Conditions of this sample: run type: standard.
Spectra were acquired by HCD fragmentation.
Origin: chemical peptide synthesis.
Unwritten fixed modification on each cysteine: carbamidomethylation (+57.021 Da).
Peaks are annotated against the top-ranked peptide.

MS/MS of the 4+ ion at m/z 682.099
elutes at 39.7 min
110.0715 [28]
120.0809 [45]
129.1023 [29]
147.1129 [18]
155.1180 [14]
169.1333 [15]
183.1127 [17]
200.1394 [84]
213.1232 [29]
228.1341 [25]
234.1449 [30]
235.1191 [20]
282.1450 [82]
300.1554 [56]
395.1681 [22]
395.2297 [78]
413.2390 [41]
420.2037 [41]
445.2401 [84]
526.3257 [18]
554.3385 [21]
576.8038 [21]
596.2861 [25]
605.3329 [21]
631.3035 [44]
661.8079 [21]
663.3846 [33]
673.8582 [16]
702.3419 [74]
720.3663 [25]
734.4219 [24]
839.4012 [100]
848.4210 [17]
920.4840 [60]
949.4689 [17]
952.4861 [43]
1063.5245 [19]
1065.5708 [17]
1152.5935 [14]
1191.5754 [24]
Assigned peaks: 605.33 y5, 720.37 y6 +D, 848.42 y7 +Q, 949.47 y8 +T, 1063.52 y9 +N, 1191.58 y11 +GA, 596.29 y11²⁺, 661.81 y12²⁺ +M, 228.13 b2 +NI, 702.34 y6-H2O, 200.14 a2, 282.15 internal-PSP, 110.07 immonium H, 120.08 immonium F
Rank 1: NILSPHTPSPVFLMGANTQDTKNSR (90%)
Modified residues: none